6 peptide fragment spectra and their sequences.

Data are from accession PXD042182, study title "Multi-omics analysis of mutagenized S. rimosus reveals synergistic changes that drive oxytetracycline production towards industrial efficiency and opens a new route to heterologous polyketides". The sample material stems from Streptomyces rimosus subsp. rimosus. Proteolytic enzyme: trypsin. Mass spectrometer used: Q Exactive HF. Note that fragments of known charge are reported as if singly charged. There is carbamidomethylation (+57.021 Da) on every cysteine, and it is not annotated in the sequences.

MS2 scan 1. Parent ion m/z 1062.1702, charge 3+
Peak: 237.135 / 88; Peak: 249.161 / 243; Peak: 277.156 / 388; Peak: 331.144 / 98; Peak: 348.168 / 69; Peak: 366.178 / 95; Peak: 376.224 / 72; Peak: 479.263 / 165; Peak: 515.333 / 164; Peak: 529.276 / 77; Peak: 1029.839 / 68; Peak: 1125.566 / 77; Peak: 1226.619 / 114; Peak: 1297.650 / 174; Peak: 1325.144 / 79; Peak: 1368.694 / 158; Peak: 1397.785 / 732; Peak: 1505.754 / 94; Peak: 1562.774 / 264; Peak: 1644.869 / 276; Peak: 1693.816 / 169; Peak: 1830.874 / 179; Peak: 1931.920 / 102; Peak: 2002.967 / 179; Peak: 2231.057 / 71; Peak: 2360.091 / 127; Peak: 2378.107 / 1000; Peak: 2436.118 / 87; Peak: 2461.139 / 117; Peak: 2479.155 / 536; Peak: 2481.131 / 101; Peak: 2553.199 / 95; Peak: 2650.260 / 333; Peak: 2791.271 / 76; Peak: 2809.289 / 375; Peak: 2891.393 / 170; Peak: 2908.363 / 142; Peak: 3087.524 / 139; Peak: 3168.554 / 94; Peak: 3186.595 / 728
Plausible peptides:
  IYVCGITPYDATHMGHAATYNAFDLVQR: 99%
Elemental formula: C142H210N38O42S2
Precursor mass error: -0.6 ppm
Precursor neutral mass: 3183.489 Da
Residues the ladder does not order: I1-Y2, G5-I6, P8-D10, Y20-D24, L25-R28
Ion assignments:
Peak: 237.135 / 88 (unknown); Peak: 249.161 / 243 (a2); Peak: 277.156 / 388 (b2); Peak: 331.144 / 98 (CGI internal); Peak: 348.168 / 69 (unknown); Peak: 366.178 / 95 (unknown); Peak: 376.224 / 72 (b3); Peak: 479.263 / 165 (unknown); Peak: 515.333 / 164 (y4); Peak: 529.276 / 77 (unknown); Peak: 1029.839 / 68 (unknown); Peak: 1125.566 / 77 (y9); Peak: 1226.619 / 114 (y10); Peak: 1297.650 / 174 (y11); Peak: 1325.144 / 79 (y24++); Peak: 1368.694 / 158 (y12); Peak: 1397.785 / 732 (unknown); Peak: 1505.754 / 94 (y13); Peak: 1562.774 / 264 (y14); Peak: 1644.869 / 276 (unknown); Peak: 1693.816 / 169 (y15); Peak: 1830.874 / 179 (y16); Peak: 1931.920 / 102 (y17); Peak: 2002.967 / 179 (y18); Peak: 2231.057 / 71 (unknown); Peak: 2360.091 / 127 (y21-H2O); Peak: 2378.107 / 1000 (y21); Peak: 2436.118 / 87 (unknown); Peak: 2461.139 / 117 (y22-H2O); Peak: 2479.155 / 536 (y22); Peak: 2481.131 / 101 (unknown); Peak: 2553.199 / 95 (unknown); Peak: 2650.260 / 333 (unknown); Peak: 2791.271 / 76 (y25-H2O); Peak: 2809.289 / 375 (y25); Peak: 2891.393 / 170 (unknown); Peak: 2908.363 / 142 (y26); Peak: 3087.524 / 139 (unknown); Peak: 3168.554 / 94 (unknown); Peak: 3186.595 / 728 (unknown)

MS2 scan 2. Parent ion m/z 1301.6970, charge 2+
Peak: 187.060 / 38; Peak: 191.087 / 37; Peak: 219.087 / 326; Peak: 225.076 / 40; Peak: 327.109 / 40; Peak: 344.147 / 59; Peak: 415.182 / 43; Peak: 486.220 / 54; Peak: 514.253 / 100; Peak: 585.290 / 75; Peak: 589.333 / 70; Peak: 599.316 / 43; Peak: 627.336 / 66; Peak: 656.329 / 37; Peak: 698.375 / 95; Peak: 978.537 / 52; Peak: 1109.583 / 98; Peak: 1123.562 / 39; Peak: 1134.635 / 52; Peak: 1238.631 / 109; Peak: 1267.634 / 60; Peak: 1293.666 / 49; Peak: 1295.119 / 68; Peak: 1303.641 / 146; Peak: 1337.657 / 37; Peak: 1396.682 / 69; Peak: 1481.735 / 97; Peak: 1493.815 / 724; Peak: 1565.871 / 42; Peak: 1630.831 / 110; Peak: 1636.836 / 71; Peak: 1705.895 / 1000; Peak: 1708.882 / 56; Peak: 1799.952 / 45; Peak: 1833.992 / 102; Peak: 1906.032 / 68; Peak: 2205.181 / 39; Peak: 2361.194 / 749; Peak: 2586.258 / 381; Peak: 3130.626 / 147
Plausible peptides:
  AVIDDLAAKPDPVYGVSTGFGALAVR: 90%
Elemental formula: C118H188N30O36
Precursor mass error: -0.3 ppm
Precursor neutral mass: 2601.379 Da
Residues the ladder does not order: A1-D5, P10-D11, P12-Y14, G15-V16, S17-R26
Ion assignments:
Peak: 187.060 / 38 (unknown); Peak: 191.087 / 37 (unknown); Peak: 219.087 / 326 (unknown); Peak: 225.076 / 40 (unknown); Peak: 327.109 / 40 (unknown); Peak: 344.147 / 59 (IDD internal); Peak: 415.182 / 43 (DDLA internal); Peak: 486.220 / 54 (unknown); Peak: 514.253 / 100 (b5); Peak: 585.290 / 75 (unknown); Peak: 589.333 / 70 (unknown); Peak: 599.316 / 43 (unknown); Peak: 627.336 / 66 (b6); Peak: 656.329 / 37 (unknown); Peak: 698.375 / 95 (b7); Peak: 978.537 / 52 (y10); Peak: 1109.583 / 98 (b11); Peak: 1123.562 / 39 (unknown); Peak: 1134.635 / 52 (y12); Peak: 1238.631 / 109 (unknown); Peak: 1267.634 / 60 (unknown); Peak: 1293.666 / 49 (unknown); Peak: 1295.119 / 68 (unknown); Peak: 1303.641 / 146 (unknown); Peak: 1337.657 / 37 (unknown); Peak: 1396.682 / 69 (unknown); Peak: 1481.735 / 97 (unknown); Peak: 1493.815 / 724 (y15); Peak: 1565.871 / 42 (unknown); Peak: 1630.831 / 110 (unknown); Peak: 1636.836 / 71 (unknown); Peak: 1705.895 / 1000 (y17); Peak: 1708.882 / 56 (unknown); Peak: 1799.952 / 45 (unknown); Peak: 1833.992 / 102 (y18); Peak: 1906.032 / 68 (unknown); Peak: 2205.181 / 39 (unknown); Peak: 2361.194 / 749 (unknown); Peak: 2586.258 / 381 (unknown); Peak: 3130.626 / 147 (unknown)

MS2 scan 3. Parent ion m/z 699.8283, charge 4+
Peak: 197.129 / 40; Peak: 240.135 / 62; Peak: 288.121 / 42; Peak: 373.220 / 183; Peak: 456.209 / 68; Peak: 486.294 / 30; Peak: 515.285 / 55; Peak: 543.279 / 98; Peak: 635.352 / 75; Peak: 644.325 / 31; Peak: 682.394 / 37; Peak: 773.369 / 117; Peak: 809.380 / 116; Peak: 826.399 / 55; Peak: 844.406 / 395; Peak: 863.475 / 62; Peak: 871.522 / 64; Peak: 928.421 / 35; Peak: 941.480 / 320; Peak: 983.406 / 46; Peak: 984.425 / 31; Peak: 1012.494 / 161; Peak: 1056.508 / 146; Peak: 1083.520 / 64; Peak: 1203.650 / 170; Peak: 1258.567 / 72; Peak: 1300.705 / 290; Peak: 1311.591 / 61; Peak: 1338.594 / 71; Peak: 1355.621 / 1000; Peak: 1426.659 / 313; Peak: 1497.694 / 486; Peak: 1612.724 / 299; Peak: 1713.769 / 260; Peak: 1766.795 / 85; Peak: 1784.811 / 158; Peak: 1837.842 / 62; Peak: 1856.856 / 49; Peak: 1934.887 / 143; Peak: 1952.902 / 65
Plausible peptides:
  KDEAVTEAPAATDAAPSDDAPREDTPR: 99%
Elemental formula: C114H182N34O48
Precursor mass error: -0.2 ppm
Precursor neutral mass: 2795.284 Da
Residues the ladder does not order: K1-V5, P9-A10, S17-D18, A20-D24, T25-P26
Ion assignments:
Peak: 197.129 / 40 (unknown); Peak: 240.135 / 62 (APA internal); Peak: 288.121 / 42 (ATD internal); Peak: 373.220 / 183 (y3); Peak: 456.209 / 68 (PAATD internal); Peak: 486.294 / 30 (unknown); Peak: 515.285 / 55 (a5); Peak: 543.279 / 98 (b5); Peak: 635.352 / 75 (unknown); Peak: 644.325 / 31 (b6); Peak: 682.394 / 37 (unknown); Peak: 773.369 / 117 (b7); Peak: 809.380 / 116 (unknown); Peak: 826.399 / 55 (b8-H2O); Peak: 844.406 / 395 (b8); Peak: 863.475 / 62 (unknown); Peak: 871.522 / 64 (unknown); Peak: 928.421 / 35 (b19++); Peak: 941.480 / 320 (y8); Peak: 983.406 / 46 (unknown); Peak: 984.425 / 31 (unknown); Peak: 1012.494 / 161 (b10); Peak: 1056.508 / 146 (y9); Peak: 1083.520 / 64 (unknown); Peak: 1203.650 / 170 (unknown); Peak: 1258.567 / 72 (y11); Peak: 1300.705 / 290 (unknown); Peak: 1311.591 / 61 (b26++); Peak: 1338.594 / 71 (y12-NH3); Peak: 1355.621 / 1000 (y12); Peak: 1426.659 / 313 (y13); Peak: 1497.694 / 486 (y14); Peak: 1612.724 / 299 (y15); Peak: 1713.769 / 260 (y16); Peak: 1766.795 / 85 (y17-H2O); Peak: 1784.811 / 158 (y17); Peak: 1837.842 / 62 (unknown); Peak: 1856.856 / 49 (unknown); Peak: 1934.887 / 143 (y19-H2O); Peak: 1952.902 / 65 (y19)

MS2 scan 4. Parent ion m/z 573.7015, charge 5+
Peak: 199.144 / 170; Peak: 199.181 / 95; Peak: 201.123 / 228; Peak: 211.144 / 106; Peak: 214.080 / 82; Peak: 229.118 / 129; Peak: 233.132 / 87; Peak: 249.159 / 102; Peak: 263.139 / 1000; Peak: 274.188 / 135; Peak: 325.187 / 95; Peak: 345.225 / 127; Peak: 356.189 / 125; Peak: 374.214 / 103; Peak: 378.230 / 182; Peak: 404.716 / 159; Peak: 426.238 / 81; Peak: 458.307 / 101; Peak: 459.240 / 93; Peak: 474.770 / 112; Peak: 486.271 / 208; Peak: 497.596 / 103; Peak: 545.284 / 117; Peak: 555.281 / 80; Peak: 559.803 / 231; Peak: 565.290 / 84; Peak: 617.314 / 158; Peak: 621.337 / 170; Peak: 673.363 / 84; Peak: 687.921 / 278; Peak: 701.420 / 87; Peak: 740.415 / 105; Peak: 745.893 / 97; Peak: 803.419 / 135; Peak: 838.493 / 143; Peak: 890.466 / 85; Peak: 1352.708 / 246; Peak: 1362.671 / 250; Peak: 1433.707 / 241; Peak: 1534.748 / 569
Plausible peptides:
  LGEHLAPATVELVTAEDFTDRPDLVR: 90%
Elemental formula: C126H202N34O42
Precursor mass error: -0.2 ppm
Precursor neutral mass: 2863.471 Da
Residues the ladder does not order: L1-A6, P7-T9, V10-E11, D17-F18, T19-D20, R21-L24, V25-R26
Ion assignments:
Peak: 199.144 / 170 (unknown); Peak: 199.181 / 95 (unknown); Peak: 201.123 / 228 (unknown); Peak: 211.144 / 106 (unknown); Peak: 214.080 / 82 (unknown); Peak: 229.118 / 129 (unknown); Peak: 233.132 / 87 (unknown); Peak: 249.159 / 102 (unknown); Peak: 263.139 / 1000 (unknown); Peak: 274.188 / 135 (y2); Peak: 325.187 / 95 (unknown); Peak: 345.225 / 127 (unknown); Peak: 356.189 / 125 (unknown); Peak: 374.214 / 103 (unknown); Peak: 378.230 / 182 (y6++); Peak: 404.716 / 159 (unknown); Peak: 426.238 / 81 (unknown); Peak: 458.307 / 101 (unknown); Peak: 459.240 / 93 (unknown); Peak: 474.770 / 112 (unknown); Peak: 486.271 / 208 (y8++); Peak: 497.596 / 103 (unknown); Peak: 545.284 / 117 (y14+++); Peak: 555.281 / 80 (unknown); Peak: 559.803 / 231 (b11++); Peak: 565.290 / 84 (unknown); Peak: 617.314 / 158 (y10++); Peak: 621.337 / 170 (b6); Peak: 673.363 / 84 (unknown); Peak: 687.921 / 278 (unknown); Peak: 701.420 / 87 (unknown); Peak: 740.415 / 105 (unknown); Peak: 745.893 / 97 (unknown); Peak: 803.419 / 135 (unknown); Peak: 838.493 / 143 (unknown); Peak: 890.466 / 85 (b9); Peak: 1352.708 / 246 (unknown); Peak: 1362.671 / 250 (y11); Peak: 1433.707 / 241 (y12); Peak: 1534.748 / 569 (y13)

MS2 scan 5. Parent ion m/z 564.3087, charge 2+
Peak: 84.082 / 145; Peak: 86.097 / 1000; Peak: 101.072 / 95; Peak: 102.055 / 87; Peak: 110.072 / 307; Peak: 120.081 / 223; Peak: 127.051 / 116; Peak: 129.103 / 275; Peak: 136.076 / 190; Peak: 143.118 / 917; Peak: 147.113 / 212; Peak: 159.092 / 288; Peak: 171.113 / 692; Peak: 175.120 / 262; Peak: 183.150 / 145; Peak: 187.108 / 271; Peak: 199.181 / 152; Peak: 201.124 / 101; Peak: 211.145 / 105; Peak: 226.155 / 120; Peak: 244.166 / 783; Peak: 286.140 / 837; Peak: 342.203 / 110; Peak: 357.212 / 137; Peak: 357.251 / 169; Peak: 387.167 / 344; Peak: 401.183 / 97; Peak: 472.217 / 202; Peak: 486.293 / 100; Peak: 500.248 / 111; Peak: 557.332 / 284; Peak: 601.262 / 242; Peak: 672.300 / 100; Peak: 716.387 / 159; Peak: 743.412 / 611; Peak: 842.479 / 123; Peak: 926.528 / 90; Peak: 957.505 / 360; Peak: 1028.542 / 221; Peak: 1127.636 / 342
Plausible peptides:
  VADVWAELPK: 99%
Elemental formula: C53H82N12O15
Precursor mass error: +0.5 ppm
Precursor neutral mass: 1126.603 Da
Residues the ladder does not order: none
Ion assignments:
Peak: 84.082 / 145 (K-NH3 immonium); Peak: 86.097 / 1000 (L/I immonium); Peak: 101.072 / 95 (unknown); Peak: 102.055 / 87 (E immonium); Peak: 110.072 / 307 (unknown); Peak: 120.081 / 223 (unknown); Peak: 127.051 / 116 (unknown); Peak: 129.103 / 275 (y1-H2O); Peak: 136.076 / 190 (unknown); Peak: 143.118 / 917 (a2); Peak: 147.113 / 212 (y1); Peak: 159.092 / 288 (W immonium); Peak: 171.113 / 692 (b2); Peak: 175.120 / 262 (unknown); Peak: 183.150 / 145 (LP-CO internal); Peak: 187.108 / 271 (unknown); Peak: 199.181 / 152 (unknown); Peak: 201.124 / 101 (unknown); Peak: 211.145 / 105 (LP internal); Peak: 226.155 / 120 (y2-H2O); Peak: 244.166 / 783 (y2); Peak: 286.140 / 837 (b3); Peak: 342.203 / 110 (unknown); Peak: 357.212 / 137 (unknown); Peak: 357.251 / 169 (y3); Peak: 387.167 / 344 (WAE internal); Peak: 401.183 / 97 (DVW internal); Peak: 472.217 / 202 (ADVW internal); Peak: 486.293 / 100 (y4); Peak: 500.248 / 111 (WAEL internal); Peak: 557.332 / 284 (y5); Peak: 601.262 / 242 (unknown); Peak: 672.300 / 100 (unknown); Peak: 716.387 / 159 (unknown); Peak: 743.412 / 611 (y6); Peak: 842.479 / 123 (y7); Peak: 926.528 / 90 (unknown); Peak: 957.505 / 360 (y8); Peak: 1028.542 / 221 (y9); Peak: 1127.636 / 342 (unknown)

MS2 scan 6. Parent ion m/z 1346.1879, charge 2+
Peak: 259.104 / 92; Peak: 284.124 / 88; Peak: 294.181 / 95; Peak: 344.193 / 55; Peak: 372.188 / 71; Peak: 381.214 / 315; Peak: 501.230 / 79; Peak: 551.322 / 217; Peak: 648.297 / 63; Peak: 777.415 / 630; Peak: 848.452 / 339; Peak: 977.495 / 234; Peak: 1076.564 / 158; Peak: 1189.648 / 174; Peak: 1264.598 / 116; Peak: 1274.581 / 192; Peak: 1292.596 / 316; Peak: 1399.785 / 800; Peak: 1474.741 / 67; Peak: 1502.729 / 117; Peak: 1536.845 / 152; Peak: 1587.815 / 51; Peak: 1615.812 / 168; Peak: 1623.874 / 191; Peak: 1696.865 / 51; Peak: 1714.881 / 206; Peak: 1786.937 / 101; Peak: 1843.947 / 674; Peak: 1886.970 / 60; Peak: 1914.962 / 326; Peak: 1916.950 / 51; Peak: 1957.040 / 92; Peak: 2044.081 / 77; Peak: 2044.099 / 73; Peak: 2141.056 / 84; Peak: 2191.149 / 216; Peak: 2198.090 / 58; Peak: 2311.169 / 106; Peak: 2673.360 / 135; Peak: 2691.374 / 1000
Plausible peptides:
  GSNLEFSLGYSHPILVEAPEGISFK: 99%
Elemental formula: C124H187N29O38
Precursor mass error: +0.8 ppm
Precursor neutral mass: 2690.361 Da
Residues the ladder does not order: G1-N3, L8-G9, P13-I14, P19-E20, F24-K25
Ion assignments:
Peak: 259.104 / 92 (b3); Peak: 284.124 / 88 (PEG internal); Peak: 294.181 / 95 (y2); Peak: 344.193 / 55 (a4); Peak: 372.188 / 71 (b4); Peak: 381.214 / 315 (y3); Peak: 501.230 / 79 (b5); Peak: 551.322 / 217 (y5); Peak: 648.297 / 63 (b6); Peak: 777.415 / 630 (y7); Peak: 848.452 / 339 (y8); Peak: 977.495 / 234 (y9); Peak: 1076.564 / 158 (y10); Peak: 1189.648 / 174 (y11); Peak: 1264.598 / 116 (a12); Peak: 1274.581 / 192 (b12-H2O); Peak: 1292.596 / 316 (b12); Peak: 1399.785 / 800 (y13); Peak: 1474.741 / 67 (a14); Peak: 1502.729 / 117 (b14); Peak: 1536.845 / 152 (y14); Peak: 1587.815 / 51 (a15); Peak: 1615.812 / 168 (b15); Peak: 1623.874 / 191 (y15); Peak: 1696.865 / 51 (b16-H2O); Peak: 1714.881 / 206 (b16); Peak: 1786.937 / 101 (y16); Peak: 1843.947 / 674 (unknown); Peak: 1886.970 / 60 (a18); Peak: 1914.962 / 326 (b18); Peak: 1916.950 / 51 (unknown); Peak: 1957.040 / 92 (y18); Peak: 2044.081 / 77 (y19); Peak: 2044.099 / 73 (unknown); Peak: 2141.056 / 84 (b20); Peak: 2191.149 / 216 (y20); Peak: 2198.090 / 58 (b21); Peak: 2311.169 / 106 (b22); Peak: 2673.360 / 135 (unknown); Peak: 2691.374 / 1000 (prec)